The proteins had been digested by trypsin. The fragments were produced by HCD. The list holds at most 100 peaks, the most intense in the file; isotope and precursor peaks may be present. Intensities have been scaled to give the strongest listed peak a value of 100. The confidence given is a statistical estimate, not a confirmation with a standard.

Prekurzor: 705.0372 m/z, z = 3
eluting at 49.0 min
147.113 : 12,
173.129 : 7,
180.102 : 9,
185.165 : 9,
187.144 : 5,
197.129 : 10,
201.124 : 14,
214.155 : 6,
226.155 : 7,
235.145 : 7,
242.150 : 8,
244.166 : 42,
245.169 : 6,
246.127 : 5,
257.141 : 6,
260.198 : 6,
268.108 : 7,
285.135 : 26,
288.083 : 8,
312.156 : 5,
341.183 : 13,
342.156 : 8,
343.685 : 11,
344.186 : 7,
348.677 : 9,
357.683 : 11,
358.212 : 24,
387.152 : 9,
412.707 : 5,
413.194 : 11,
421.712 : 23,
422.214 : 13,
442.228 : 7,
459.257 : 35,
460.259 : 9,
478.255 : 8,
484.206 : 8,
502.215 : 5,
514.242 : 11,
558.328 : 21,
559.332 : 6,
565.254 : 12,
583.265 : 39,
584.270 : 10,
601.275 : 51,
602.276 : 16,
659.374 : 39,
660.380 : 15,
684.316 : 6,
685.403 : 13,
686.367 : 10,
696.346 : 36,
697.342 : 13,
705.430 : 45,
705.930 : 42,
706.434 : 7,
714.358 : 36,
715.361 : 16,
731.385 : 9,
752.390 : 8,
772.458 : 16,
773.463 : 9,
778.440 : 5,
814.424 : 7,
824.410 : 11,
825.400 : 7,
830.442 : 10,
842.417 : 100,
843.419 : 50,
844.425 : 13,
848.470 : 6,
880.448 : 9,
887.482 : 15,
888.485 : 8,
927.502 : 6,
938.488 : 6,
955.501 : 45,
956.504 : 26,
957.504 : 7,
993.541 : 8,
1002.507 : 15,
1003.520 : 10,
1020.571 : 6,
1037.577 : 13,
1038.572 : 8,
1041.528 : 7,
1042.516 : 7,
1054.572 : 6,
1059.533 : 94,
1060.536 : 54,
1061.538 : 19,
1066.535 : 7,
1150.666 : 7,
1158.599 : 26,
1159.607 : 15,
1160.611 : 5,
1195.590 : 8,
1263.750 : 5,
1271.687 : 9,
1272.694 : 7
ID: FHGATSIQLVGDDLTVTNPK
Certainty: 99%
Mods: none
Formula: C93H149N25O31
Calculated mass: 2112.0851 Da
Precursor mass error: +2.2 ppm
Order not shown by the fragments: F1-H2
Peak identities: y1 = 147.11, int SI-CO = 173.13, int SI = 201.12, int IQ-CO = 214.16, y2-H2O = 226.16, int IQ = 242.15, y2 = 244.17, y2 13C = 245.17, a2 = 257.14, b2 = 285.14, int GDD = 288.08, y3-NH3 = 341.18, b3 = 342.16, b7-H2O 2+ = 348.68, b7 2+ = 357.68, y3 = 358.21, int VGDD = 387.15, b8-H2O 2+ = 412.71, b4 = 413.19, b8 2+ = 421.71, b8 2+ 13C = 422.21, y4-NH3 = 442.23, y4 = 459.26, y4 13C = 460.26, b9 2+ = 478.26, b5 = 514.24, y5 = 558.33, y5 13C = 559.33, b6-H2O = 583.27, b6-H2O 13C = 584.27, b6 = 601.28, b6 13C = 602.28, y6 = 659.37, y6 13C = 660.38, a7 = 686.37, b7-H2O = 696.35, b7 = 714.36, b7 13C = 715.36, y7 = 772.46, y7 13C = 773.46, a8 = 814.42, b8-H2O = 824.41, b8 = 842.42, b8 13C = 843.42, b8 13C2 = 844.43, y8 = 887.48, y8 13C = 888.49, a9 = 927.50, b9 = 955.50, b9 13C = 956.50, b9 13C2 = 957.50, y9 = 1002.51, y9 13C = 1003.52, y10-H2O = 1041.53, y10-NH3 = 1042.52, b10 = 1054.57, y10 = 1059.53, y10 13C = 1060.54, y10 13C2 = 1061.54, y11 = 1158.60, y11 13C = 1159.61, y11 13C2 = 1160.61, y12 = 1271.69, y12 13C = 1272.69